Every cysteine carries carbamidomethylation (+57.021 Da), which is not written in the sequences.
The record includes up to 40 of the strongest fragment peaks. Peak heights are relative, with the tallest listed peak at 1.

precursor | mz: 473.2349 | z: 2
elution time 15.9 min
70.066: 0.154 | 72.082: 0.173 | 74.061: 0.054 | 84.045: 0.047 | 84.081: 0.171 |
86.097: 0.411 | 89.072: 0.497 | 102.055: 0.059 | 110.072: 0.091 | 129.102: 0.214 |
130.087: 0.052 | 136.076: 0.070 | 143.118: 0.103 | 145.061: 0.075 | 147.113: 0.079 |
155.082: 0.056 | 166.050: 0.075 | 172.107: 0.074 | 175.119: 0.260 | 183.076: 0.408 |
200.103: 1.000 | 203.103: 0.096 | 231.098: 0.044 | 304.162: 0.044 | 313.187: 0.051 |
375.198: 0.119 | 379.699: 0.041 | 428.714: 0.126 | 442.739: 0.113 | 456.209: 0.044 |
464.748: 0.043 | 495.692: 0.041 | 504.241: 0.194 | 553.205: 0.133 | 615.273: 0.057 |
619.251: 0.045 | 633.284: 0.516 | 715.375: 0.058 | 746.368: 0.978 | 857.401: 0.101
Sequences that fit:
1. AQIEEAER: confident
Formula: C38H64N12O16; Theoretical neutral mass: 944.4563 Da; Bonds covered: 6 of 7; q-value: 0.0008; Neutral mass: 944.455 Da
Interpreted peaks: 84.045 -> imm(E-18) | 86.097 -> imm(L/I) | 102.055 -> imm(E) | 172.107 -> a2 | 175.119 -> y1 | 183.076 -> b2-17 | 200.103 -> b2 | 304.162 -> y2 | 313.187 -> b3 | 375.198 -> y3 | 428.714 -> y7-18^2+ | 504.241 -> y4 | 615.273 -> y5-18 | 633.284 -> y5 | 746.368 -> y6 | 857.401 -> y7-17

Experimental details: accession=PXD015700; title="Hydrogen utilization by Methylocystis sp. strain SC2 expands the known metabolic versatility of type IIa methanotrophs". Sample from Methylocystis hydrogenophila. Experimental condition: strain: SC2; material: cells. Enzymatic digestion was performed using trypsin. Acquisition was done on Q Exactive.